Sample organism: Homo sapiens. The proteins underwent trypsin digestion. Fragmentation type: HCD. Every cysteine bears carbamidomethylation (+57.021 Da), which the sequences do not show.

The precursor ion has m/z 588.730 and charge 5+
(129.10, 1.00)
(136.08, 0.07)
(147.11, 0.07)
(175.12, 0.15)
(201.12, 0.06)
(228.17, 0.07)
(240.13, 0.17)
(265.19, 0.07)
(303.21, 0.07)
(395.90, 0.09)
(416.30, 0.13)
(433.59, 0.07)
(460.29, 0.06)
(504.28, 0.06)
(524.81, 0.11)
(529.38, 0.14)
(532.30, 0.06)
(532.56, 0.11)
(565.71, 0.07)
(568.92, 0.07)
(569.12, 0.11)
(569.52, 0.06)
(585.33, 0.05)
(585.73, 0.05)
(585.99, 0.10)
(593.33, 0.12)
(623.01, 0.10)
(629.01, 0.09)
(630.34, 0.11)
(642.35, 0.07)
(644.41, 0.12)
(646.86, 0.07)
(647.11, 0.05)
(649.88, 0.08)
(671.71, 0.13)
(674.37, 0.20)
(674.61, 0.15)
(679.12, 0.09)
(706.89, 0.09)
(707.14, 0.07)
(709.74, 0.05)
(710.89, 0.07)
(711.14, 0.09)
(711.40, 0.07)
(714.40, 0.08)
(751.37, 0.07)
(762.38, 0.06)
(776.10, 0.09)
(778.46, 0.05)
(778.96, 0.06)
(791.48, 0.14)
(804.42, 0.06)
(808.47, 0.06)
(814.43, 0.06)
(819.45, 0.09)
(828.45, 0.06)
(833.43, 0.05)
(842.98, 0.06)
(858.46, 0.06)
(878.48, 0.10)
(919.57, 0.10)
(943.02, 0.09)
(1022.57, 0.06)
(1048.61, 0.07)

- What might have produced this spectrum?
  1. VKEKEAELKEAEKELHEKFDLLKR (confident)

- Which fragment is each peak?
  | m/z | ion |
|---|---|
| 175.12 | y1 |
| 228.17 | b2 |
| 265.19 | y4(2+) |
| 303.21 | y2 |
| 395.90 | y9(3+) |
| 416.30 | y3 |
| 433.59 | y10(3+) |
| 460.29 | y7(2+) |
| 504.28 | internal KFDL |
| 524.81 | y8(2+) |
| 529.38 | y4 |
| 568.92 | y23(5+) |
| 569.12 | y23(5+) isotope |
| 585.33 | p-17(5+) |
| 585.99 | y14(3+) |
| 593.33 | y9(2+) |
| 629.01 | y15(3+) |
| 644.41 | y5 |
| 649.88 | y10(2+) |
| 671.71 | y16(3+) |
| 674.37 | b17(3+) |
| 714.40 | y11(2+) |
| 776.10 | y19(3+) |
| 778.46 | y12(2+) |
| 778.96 | y12(2+) isotope |
| 791.48 | y6 |
| 804.42 | b20(3+) |
| 814.43 | b7 |
| 842.98 | y13(2+) |
| 878.48 | y14(2+) |
| 919.57 | y7 |
| 943.02 | y15(2+) |
| 1048.61 | y8 |